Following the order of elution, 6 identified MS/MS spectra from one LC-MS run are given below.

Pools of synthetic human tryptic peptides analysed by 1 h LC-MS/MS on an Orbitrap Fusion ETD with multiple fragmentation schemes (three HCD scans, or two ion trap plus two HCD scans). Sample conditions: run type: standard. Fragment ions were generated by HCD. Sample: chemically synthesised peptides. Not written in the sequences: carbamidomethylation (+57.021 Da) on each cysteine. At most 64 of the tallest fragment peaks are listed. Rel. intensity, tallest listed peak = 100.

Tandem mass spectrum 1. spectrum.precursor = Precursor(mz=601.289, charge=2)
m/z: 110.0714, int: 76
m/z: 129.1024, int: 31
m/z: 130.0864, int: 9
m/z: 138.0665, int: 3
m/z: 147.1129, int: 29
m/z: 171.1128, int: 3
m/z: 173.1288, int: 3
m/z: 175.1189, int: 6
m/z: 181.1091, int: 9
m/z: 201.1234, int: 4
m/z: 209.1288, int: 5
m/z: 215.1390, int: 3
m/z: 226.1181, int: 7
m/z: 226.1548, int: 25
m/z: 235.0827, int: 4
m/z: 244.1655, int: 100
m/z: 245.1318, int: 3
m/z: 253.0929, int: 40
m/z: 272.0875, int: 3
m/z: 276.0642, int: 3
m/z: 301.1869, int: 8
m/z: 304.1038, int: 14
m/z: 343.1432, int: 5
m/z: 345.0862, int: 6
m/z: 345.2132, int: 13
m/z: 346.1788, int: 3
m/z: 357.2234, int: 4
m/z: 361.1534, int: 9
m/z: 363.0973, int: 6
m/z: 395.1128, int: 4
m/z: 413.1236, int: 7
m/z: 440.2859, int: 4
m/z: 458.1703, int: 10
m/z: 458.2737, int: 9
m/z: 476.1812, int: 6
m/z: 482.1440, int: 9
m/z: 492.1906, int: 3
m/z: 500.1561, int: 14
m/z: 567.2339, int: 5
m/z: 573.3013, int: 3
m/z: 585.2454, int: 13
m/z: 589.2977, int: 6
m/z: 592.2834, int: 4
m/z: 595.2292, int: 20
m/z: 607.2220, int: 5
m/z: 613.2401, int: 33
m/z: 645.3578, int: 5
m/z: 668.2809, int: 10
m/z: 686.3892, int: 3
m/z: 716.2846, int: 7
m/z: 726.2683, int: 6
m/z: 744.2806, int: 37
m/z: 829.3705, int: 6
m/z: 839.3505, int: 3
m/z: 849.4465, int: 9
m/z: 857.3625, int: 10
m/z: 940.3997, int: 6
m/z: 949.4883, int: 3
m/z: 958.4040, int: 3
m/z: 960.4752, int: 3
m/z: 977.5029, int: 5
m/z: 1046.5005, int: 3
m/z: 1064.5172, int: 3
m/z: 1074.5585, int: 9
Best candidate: HDCSLMLTPK
Confidence in the match: secure, 99%
Alternative assignments: none close
Matched intensity: 80%; Precursor neutral mass: 1200.563 Da
Assignments:
110.0714 → imm H
129.1024 → y1-H2O
130.0864 → y1-NH3
147.1129 → y1
173.1288 → int(SL-CO)
201.1234 → int(SL)
215.1390 → int(LT)
226.1548 → y2-H2O
235.0827 → b2-H2O
244.1655 → y2
245.1318 → int(LM)
253.0929 → b2
276.0642 → int(DC)
343.1432 → int(CSL-H2O)
345.0862 → int(DCS-H2O)
345.2132 → y3
346.1788 → int(MLT)
361.1534 → int(CSL)
363.0973 → int(DCS)
395.1128 → b3-H2O
413.1236 → b3
440.2859 → y4-H2O
476.1812 → int(DCSL)
482.1440 → b4-H2O
492.1906 → int(CSLM)
500.1561 → b4
585.2454 → a5
592.2834 → precursor-H2O++
595.2292 → b5-H2O
613.2401 → b5
716.2846 → a6
726.2683 → b6-H2O
744.2806 → b6
829.3705 → a7
839.3505 → b7-H2O
857.3625 → b7
940.3997 → b8-H2O
949.4883 → y8
958.4040 → b8
1046.5005 → y9-H2O
1064.5172 → y9

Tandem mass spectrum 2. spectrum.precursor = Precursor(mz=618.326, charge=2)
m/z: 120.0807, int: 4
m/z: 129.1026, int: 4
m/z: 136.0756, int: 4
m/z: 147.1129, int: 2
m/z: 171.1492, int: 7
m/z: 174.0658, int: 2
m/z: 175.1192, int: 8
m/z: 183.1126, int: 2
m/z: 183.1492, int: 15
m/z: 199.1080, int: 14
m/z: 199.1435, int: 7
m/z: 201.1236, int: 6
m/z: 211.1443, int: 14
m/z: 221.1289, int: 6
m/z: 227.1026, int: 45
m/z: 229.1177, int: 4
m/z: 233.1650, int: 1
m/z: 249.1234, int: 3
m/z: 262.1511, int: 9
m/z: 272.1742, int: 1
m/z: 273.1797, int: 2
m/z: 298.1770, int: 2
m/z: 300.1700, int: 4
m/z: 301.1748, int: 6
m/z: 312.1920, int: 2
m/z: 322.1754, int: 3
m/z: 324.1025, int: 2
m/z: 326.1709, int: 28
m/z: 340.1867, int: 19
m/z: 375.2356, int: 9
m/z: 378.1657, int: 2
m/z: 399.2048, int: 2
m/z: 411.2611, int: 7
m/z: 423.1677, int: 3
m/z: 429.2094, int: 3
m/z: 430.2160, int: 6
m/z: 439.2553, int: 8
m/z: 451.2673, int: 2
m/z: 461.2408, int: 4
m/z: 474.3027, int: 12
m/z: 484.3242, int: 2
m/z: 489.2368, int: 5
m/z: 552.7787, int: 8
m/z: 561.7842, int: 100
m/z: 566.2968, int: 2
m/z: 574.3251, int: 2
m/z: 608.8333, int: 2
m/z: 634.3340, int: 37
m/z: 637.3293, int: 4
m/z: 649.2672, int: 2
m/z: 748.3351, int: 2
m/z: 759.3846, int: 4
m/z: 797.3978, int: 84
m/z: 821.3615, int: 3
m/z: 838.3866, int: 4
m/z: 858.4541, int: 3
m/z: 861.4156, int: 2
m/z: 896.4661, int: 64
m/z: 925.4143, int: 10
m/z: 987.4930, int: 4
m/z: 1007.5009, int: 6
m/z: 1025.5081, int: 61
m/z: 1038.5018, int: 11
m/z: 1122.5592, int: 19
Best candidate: LPEVYCVISR
Confidence in the match: secure, 99%
Alternative assignments: none close
Matched intensity: 84%; Precursor neutral mass: 1234.637 Da
Assignments:
136.0756 → imm Y
175.1192 → y1
183.1126 → int(IS-H2O)
183.1492 → a2
199.1080 → int(PE-CO)
201.1236 → int(IS)
211.1443 → b2
227.1026 → int(PE)
229.1177 → int(EV)
262.1511 → y2
312.1920 → a3
322.1754 → b3-H2O
324.1025 → int(YC)
326.1709 → int(PEV)
340.1867 → b3
375.2356 → y3
399.2048 → y6++
411.2611 → a4
423.1677 → int(VYC)
439.2553 → b4
474.3027 → y4
489.2368 → int(PEVY)
552.7787 → y9-H2O++
561.7842 → y9++
634.3340 → y5
649.2672 → int(PEVYC)
748.3351 → int(PEVYCV)
797.3978 → y6
861.4156 → b7
896.4661 → y7
1007.5009 → y8-H2O
1025.5081 → y8
1122.5592 → y9

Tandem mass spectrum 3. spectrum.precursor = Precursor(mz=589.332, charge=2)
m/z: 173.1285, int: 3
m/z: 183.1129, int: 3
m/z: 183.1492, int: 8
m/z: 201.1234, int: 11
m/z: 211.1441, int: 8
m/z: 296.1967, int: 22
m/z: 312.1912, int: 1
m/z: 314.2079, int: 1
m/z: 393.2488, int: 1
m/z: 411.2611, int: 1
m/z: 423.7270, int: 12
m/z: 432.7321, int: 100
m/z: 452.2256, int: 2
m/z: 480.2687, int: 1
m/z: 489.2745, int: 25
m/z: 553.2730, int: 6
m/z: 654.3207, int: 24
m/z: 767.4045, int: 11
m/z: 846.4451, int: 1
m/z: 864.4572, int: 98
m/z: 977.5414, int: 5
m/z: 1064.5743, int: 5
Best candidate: LSLPLTTNYR
Confidence in the match: secure, 99%
Alternative assignments: none close
Matched intensity: 100%; Precursor neutral mass: 1176.649 Da
Assignments:
173.1285 → a2
183.1129 → b2-H2O
183.1492 → int(LP-CO)
201.1234 → b2
211.1441 → int(LP)
296.1967 → b3-H2O
312.1912 → int(PLT)
314.2079 → b3
393.2488 → b4-H2O
411.2611 → b4
423.7270 → y7-H2O++
432.7321 → y7++
452.2256 → y3
480.2687 → y8-H2O++
489.2745 → y8++
553.2730 → y4
654.3207 → y5
767.4045 → y6
846.4451 → y7-H2O
864.4572 → y7
977.5414 → y8
1064.5743 → y9

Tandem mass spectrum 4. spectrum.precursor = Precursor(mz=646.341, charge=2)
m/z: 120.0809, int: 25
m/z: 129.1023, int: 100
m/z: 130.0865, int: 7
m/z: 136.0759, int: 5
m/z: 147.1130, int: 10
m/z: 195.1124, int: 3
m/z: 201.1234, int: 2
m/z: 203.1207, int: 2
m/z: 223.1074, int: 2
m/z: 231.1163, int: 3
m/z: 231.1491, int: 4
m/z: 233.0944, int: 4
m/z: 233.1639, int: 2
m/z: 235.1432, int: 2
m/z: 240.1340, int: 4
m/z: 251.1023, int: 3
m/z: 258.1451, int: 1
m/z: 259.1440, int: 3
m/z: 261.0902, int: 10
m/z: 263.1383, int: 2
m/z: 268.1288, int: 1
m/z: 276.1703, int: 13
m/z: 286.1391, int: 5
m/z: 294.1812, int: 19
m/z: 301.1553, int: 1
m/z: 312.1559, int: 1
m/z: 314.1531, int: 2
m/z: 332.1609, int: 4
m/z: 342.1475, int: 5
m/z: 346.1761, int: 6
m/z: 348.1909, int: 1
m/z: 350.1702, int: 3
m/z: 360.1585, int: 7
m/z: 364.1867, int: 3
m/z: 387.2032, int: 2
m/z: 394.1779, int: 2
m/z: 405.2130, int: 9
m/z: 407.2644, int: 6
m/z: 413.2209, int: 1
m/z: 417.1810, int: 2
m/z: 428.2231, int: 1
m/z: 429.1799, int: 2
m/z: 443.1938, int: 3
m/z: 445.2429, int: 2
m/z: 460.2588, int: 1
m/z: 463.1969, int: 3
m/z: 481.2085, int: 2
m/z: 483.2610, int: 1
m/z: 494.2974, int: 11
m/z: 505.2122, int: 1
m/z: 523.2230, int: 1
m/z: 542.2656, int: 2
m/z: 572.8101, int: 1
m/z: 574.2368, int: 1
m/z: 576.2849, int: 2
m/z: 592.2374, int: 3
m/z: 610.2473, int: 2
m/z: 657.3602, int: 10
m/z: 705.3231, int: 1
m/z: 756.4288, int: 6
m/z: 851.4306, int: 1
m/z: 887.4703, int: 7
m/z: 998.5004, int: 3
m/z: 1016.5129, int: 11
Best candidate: FKEMVYSLFK
Confidence in the match: secure, 99%
Alternative assignments: none close
Matched intensity: 86%; Precursor neutral mass: 1290.667 Da
Assignments:
120.0809 → imm F
129.1023 → y1-H2O
130.0865 → y1-NH3
136.0759 → imm Y
147.1130 → y1
201.1234 → int(SL)
203.1207 → int(MV-CO)
223.1074 → int(YS-CO)
231.1163 → int(MV)
233.0944 → int(EM-CO)
235.1432 → int(VY-CO)
240.1340 → int(KE-H2O)
251.1023 → int(YS)
258.1451 → int(KE)
259.1440 → b2-NH3
261.0902 → int(EM)
263.1383 → int(VY)
276.1703 → b2
294.1812 → y2
332.1609 → int(VYS-H2O)
342.1475 → int(EMV-H2O)
346.1761 → int(YSL-H2O)
348.1909 → int(SLF)
350.1702 → int(VYS)
360.1585 → int(EMV)
364.1867 → int(YSL)
387.2032 → b3-H2O
394.1779 → int(MVY)
405.2130 → b3
407.2644 → y3
481.2085 → int(MVYS)
494.2974 → y4
523.2230 → int(EMVY)
572.8101 → y9++
657.3602 → y5
756.4288 → y6
887.4703 → y7
998.5004 → b8
1016.5129 → y8

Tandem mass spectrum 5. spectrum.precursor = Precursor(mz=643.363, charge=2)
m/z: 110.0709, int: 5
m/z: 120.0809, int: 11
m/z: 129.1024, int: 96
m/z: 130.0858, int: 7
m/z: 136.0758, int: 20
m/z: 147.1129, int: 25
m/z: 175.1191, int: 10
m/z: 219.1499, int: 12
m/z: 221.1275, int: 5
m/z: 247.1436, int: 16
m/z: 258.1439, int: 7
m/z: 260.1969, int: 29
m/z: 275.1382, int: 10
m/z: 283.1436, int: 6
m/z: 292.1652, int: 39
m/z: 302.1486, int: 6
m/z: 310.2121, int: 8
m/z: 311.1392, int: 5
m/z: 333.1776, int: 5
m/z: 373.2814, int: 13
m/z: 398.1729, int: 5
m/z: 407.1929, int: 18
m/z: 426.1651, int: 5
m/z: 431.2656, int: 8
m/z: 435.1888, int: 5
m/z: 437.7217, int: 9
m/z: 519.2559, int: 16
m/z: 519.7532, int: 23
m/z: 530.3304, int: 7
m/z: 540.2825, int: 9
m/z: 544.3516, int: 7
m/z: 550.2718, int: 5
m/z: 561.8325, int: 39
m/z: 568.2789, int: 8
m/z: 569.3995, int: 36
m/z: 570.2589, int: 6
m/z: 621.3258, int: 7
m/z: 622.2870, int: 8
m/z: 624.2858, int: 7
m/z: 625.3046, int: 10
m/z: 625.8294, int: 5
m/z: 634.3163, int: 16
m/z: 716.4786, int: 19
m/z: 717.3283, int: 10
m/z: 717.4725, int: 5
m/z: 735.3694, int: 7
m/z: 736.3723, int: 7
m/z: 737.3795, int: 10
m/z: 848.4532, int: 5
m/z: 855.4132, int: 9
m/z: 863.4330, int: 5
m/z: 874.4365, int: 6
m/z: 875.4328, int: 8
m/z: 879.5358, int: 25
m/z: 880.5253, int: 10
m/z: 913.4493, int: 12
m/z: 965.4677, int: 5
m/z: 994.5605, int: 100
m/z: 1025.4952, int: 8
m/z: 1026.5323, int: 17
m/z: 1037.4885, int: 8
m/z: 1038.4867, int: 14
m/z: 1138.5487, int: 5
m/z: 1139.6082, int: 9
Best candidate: YKDYFPVILK
Confidence in the match: secure, 99%
Alternative assignments: none close
Matched intensity: 63%; Precursor neutral mass: 1284.711 Da
Assignments:
120.0809 → imm F
129.1024 → y1-H2O
130.0858 → y1-NH3
136.0758 → imm Y
147.1129 → y1
260.1969 → y2
275.1382 → b2-NH3
283.1436 → int(YF-CO)
292.1652 → b2
310.2121 → int(PVI)
311.1392 → int(YF)
373.2814 → y3
407.1929 → b3
426.1651 → int(DYF)
561.8325 → y9++
569.3995 → y5
570.2589 → b4
716.4786 → y6
717.3283 → b5
879.5358 → y7
913.4493 → b7
994.5605 → y8
1026.5323 → b8
1139.6082 → b9

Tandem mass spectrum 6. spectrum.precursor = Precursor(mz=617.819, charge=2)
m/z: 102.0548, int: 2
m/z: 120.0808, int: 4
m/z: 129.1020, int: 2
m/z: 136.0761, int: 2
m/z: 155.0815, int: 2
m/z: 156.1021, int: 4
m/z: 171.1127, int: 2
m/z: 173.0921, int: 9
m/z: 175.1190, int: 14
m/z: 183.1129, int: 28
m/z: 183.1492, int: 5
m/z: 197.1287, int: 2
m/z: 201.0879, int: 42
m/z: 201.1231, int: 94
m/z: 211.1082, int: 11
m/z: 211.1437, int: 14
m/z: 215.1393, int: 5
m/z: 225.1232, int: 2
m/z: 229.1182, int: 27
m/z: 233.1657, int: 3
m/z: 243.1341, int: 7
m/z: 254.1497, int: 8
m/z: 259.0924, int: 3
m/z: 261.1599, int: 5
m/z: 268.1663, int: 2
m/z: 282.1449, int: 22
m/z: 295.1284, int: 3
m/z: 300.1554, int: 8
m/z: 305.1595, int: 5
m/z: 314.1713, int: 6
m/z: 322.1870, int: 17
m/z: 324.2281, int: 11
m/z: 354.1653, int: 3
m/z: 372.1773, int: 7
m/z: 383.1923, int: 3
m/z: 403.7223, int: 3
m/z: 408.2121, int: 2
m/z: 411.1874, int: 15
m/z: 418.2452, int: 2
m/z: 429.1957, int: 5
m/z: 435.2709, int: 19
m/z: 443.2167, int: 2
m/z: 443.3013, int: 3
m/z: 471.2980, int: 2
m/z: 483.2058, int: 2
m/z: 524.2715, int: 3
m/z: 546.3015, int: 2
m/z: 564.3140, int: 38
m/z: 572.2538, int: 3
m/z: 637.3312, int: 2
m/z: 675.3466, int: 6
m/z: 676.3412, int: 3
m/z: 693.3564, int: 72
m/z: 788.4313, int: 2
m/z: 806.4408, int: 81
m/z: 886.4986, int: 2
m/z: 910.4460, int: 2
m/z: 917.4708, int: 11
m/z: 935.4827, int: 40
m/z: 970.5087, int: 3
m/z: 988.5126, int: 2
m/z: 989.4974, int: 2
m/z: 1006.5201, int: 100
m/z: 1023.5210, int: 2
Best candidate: EVAELEEIFR
Confidence in the match: secure, 99%
Alternative assignments: none close
Matched intensity: 86%; Precursor neutral mass: 1233.623 Da
Assignments:
102.0548 → a1
120.0808 → imm F
171.1127 → int(VA)
173.0921 → int(AE-CO)
175.1190 → y1
201.0879 → int(AE)
201.1231 → a2
211.1082 → b2-H2O
215.1393 → int(EL-CO)
225.1232 → int(EL-H2O)
229.1182 → b2
233.1657 → int(IF-CO)
243.1341 → int(EL)
259.0924 → int(EE)
261.1599 → int(IF)
282.1449 → b3-H2O
300.1554 → b3
305.1595 → y2-NH3
314.1713 → int(AEL)
322.1870 → y2
354.1653 → int(ELE-H2O)
372.1773 → int(ELE)
403.7223 → y6++
411.1874 → b4-H2O
418.2452 → y3-NH3
429.1957 → b4
435.2709 → y3
443.2167 → int(AELE)
524.2715 → b5-H2O
546.3015 → y4-H2O
564.3140 → y4
675.3466 → y5-H2O
693.3564 → y5
788.4313 → y6-H2O
806.4408 → y6
917.4708 → y7-H2O
935.4827 → y7
988.5126 → y8-H2O
989.4974 → y8-NH3
1006.5201 → y8